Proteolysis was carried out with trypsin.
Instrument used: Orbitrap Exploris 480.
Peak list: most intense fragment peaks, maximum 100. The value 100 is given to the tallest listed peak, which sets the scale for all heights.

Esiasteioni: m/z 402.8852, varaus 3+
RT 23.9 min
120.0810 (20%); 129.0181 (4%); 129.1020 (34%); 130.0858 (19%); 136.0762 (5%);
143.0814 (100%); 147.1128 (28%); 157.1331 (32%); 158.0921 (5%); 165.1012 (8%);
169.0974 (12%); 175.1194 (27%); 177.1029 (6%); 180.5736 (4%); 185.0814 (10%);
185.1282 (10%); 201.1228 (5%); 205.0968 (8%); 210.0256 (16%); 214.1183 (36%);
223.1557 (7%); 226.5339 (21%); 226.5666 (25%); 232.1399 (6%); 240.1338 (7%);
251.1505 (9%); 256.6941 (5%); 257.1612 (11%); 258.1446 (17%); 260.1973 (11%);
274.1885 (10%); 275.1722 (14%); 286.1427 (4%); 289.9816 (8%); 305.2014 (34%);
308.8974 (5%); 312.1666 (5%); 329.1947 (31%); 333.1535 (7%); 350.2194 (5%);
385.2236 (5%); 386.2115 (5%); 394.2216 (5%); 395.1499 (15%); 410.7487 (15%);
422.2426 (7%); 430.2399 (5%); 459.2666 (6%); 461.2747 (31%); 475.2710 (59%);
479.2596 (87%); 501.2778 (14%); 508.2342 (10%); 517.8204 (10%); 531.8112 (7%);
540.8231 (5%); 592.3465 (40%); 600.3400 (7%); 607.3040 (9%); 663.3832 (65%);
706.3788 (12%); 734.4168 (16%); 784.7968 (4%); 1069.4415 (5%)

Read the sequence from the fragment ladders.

The 3+ precursor ion, m/z 402.8852, has neutral mass 1205.634 Da.

y-ion series, C-terminus onward, starting at 19.018 (water plus a proton):
y1 175.1194: +156.1016 = R
y2 232.1399: +57.0205 = G
y3 329.1947: +97.0548 = P
y4 430.2399: +101.0452 = T
y5 501.2778: +71.0379 = A
y6 600.3400: +99.0622 = V
Interval from the last y ion to the full peptide (MH+): 606.30 = a gap (residues unknown)

b fragments, read from the N-terminus, starting with one proton (1.007):
b? 395.1499: +394.1426 = a gap (residues unknown)
b? 508.2342: +113.0843 = L/I
b? 607.3040: +99.0698 = V
b? 706.3788: +99.0748 = V

So far the sequence reads <394.1426>LVVATPGR, with masses in place of the unread parts. L is written for L/I.

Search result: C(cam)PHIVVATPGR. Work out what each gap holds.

C(cam)PH accounts for the 394.1426 gap (calc. 394.142).
The peptide's calculated mass is 1205.634 Da.

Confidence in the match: 0.99
Assignments: 158.09 is y1-NH3; 165.10 is y3++; 175.12 is y1; 232.14 is y2; 312.17 is y3-NH3; 329.19 is y3; 350.22 is internal HIV; 395.15 is b3; 430.24 is y4; 479.26 is b9-H2O++; 501.28 is y5; 508.23 is b4; 600.34 is y6; 607.30 is b5; 706.38 is b6